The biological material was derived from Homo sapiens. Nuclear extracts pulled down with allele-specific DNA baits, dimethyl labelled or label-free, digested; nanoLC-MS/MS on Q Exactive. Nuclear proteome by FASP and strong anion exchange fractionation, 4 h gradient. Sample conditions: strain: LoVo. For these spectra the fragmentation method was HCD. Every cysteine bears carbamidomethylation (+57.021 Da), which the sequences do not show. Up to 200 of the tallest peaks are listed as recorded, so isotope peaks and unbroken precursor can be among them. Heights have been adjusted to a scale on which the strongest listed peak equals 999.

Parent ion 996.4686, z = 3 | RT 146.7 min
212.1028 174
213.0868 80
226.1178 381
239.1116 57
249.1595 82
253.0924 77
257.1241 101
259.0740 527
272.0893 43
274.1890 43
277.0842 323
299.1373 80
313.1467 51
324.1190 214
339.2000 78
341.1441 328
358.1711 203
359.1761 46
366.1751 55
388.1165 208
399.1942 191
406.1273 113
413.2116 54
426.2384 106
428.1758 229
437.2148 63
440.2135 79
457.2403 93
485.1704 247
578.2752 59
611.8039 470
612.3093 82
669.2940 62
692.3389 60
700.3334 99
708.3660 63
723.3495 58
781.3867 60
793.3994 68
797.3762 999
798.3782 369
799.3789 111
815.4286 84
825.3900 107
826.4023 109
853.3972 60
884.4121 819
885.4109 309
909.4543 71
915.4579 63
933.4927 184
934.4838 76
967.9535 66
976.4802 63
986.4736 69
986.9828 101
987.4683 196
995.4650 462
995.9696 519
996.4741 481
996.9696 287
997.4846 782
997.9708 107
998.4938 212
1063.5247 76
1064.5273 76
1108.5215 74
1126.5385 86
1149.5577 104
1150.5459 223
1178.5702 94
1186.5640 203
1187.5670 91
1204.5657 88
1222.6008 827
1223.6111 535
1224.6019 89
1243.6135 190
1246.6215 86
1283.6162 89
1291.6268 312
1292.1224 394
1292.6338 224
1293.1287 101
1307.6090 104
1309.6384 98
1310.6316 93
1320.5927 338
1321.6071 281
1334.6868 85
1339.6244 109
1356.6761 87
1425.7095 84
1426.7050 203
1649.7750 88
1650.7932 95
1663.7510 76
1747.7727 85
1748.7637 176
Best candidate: EM[Oxidation]EPLGWIHTQPNESPQLSPQDVTTH
Chance of being right: 90%
Mods: oxidation on M2
Theoretical neutral mass: 2986.3767 Da
Matched intensity: 58%
Cleavages seen: 11 of 25
Measured neutral mass: 2986.384 Da
Order not fixed by the main ion series: E1-M2, P4-L5, G6-Q11, P12-E14, P16-L18, P20-D22, T25-H26
Ions assigned: 212.1028 internal-PN | 213.0868 b2-CH4SO | 226.1178 internal-QP | 239.1116 y2-H2O | 257.1241 y2 | 259.0740 b2-H2O | 277.0842 b2 | 339.2000 internal-PQL | 341.1441 internal-PNE | 358.1711 y3 | 359.1761 y3 isotope | 388.1165 b3-H2O | 399.1942 y7 2+ | 406.1273 b3 | 428.1758 internal-PNES | 440.2135 internal-PQDV | 457.2403 y4 | 485.1704 b4-H2O | 611.8039 y11 2+ | 612.3093 y11 2+ isotope | 797.3762 y7 | 798.3782 y7 isotope | 799.3789 y7 2nd isotope | 825.3900 y15 2+ | 884.4121 y8 | 885.4109 y8 isotope | 1108.5215 y10-NH3 | 1186.5640 y21 2+ | 1222.6008 y11 | 1223.6111 y11 isotope | 1291.6268 y23 2+ | 1292.1224 y23 2+ isotope | 1292.6338 y23 2+ 2nd isotope | 1293.1287 y23 2+ 3rd isotope | 1309.6384 y12 | 1310.6316 y12 isotope | 1320.5927 b11-H2O | 1321.6071 b11-H2O isotope | 1649.7750 y15 | 1747.7727 b15-H2O | 1748.7637 b15-NH3